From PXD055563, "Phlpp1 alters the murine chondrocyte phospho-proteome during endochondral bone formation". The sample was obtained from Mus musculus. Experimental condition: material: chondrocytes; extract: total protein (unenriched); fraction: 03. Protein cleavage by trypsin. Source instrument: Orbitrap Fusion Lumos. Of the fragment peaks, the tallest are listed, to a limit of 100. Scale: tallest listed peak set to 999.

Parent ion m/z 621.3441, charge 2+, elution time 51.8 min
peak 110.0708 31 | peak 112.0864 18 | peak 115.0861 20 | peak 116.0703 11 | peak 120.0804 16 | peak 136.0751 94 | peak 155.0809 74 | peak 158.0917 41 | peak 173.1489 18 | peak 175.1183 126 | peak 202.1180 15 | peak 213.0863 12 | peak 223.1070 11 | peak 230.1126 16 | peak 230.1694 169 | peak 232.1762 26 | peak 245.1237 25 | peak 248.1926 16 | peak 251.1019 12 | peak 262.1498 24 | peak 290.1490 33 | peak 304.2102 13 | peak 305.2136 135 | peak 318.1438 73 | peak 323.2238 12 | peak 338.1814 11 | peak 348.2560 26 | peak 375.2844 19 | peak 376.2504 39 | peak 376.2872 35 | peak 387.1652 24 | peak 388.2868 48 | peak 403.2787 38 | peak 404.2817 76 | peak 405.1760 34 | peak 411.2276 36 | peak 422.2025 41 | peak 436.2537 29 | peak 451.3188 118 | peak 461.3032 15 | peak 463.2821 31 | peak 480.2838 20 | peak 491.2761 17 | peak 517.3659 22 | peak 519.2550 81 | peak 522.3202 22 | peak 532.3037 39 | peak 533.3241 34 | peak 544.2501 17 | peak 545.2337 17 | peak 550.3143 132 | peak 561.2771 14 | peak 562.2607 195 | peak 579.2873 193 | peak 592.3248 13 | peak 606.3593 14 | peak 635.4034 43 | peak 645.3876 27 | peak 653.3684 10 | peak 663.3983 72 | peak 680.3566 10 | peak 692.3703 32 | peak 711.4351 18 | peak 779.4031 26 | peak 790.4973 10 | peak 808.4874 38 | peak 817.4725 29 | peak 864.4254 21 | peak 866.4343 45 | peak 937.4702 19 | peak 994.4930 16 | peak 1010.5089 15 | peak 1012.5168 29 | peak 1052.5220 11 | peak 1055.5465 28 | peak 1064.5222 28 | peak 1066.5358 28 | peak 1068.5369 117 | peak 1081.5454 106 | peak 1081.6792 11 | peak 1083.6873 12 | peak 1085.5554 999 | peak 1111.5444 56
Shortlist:
1) [TMTpro]-ASSIPGYSR (prob. 0.99)
Modifications: a TMTpro tag on the N-terminus | Molecular formula: C48[13C]7H89N13[15N]2O17 | Matched intensity: 36% | Organism: Mus musculus
Assigned peaks: immonium R-NH3 at 112.0864 | immonium Y at 136.0751 | y1-NH3 at 158.0917 | y1 at 175.1183 | y2-NH3 at 245.1237 | y2 at 262.1498 | y5++ at 290.1490 | intact tag at 305.2136 | int(PGY) at 318.1438 | a1 at 348.2560 | b1 at 376.2504 | int(PGYS) at 405.1760 | b2 at 463.2821 | a3 at 522.3202 | b3-H2O at 532.3037 | b3 at 550.3143 | y5-H2O at 561.2771 | y5-NH3 at 562.2607 | y5 at 579.2873 | a4 at 635.4034 | b4-H2O at 645.3876 | b4 at 663.3983 | y6 at 692.3703 | y7 at 779.4031 | b6 at 817.4725 | y8 at 866.4343